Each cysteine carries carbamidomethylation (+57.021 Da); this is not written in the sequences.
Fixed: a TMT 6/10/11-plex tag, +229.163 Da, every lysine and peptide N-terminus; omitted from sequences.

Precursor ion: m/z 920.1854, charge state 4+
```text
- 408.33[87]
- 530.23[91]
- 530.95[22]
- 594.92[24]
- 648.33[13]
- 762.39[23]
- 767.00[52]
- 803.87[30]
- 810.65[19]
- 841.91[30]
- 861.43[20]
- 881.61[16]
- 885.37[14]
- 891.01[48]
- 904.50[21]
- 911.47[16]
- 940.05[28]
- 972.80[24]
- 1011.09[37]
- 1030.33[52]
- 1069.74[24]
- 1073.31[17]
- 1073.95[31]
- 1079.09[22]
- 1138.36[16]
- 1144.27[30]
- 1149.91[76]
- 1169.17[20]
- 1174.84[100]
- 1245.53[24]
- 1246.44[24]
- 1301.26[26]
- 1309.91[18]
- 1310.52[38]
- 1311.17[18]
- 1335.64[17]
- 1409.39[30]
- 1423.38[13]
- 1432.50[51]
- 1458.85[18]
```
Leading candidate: KLDEDEGTGESSEQRCENFFVNGFPDGR (firm)
Mass error: +0.5 ppm
Bond coverage: 13 of 27
Organism: Saccharomyces cerevisiae
Residues whose order the peaks leave open: K1-D3, E4-D5, G7-E10, S12-E17, G23-F24, P25-D26, G27-R28
What each peak is: [(408.33, "b3++"), (530.23, "b5++"), (594.92, "b6++"), (648.33, "y6"), (762.39, "y7"), (767.00, "b10++"), (803.87, "b17+++"), (810.65, "b11++"), (841.91, "b18+++"), (861.43, "y8"), (891.01, "b19+++"), (940.05, "b20+++"), (1011.09, "b22+++"), (1030.33, "y17++"), (1073.95, "y18++"), (1079.09, "b24+++"), (1149.91, "b26+++"), (1245.53, "y22++ or b7"), (1301.26, "y23-H2O++"), (1310.52, "y23++"), (1335.64, "b19++"), (1409.39, "b20++"), (1432.50, "y25++"), (1458.85, "b21++")]

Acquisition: The biological material was derived from Saccharomyces cerevisiae. Experimental condition: run type: fraction series; method: TMT 2-plex, multinotch SPS-MS3, Orbitrap Fusion; fraction: super-fraction 10. Fragment masses are of low resolution, good to about 0.5 m/z.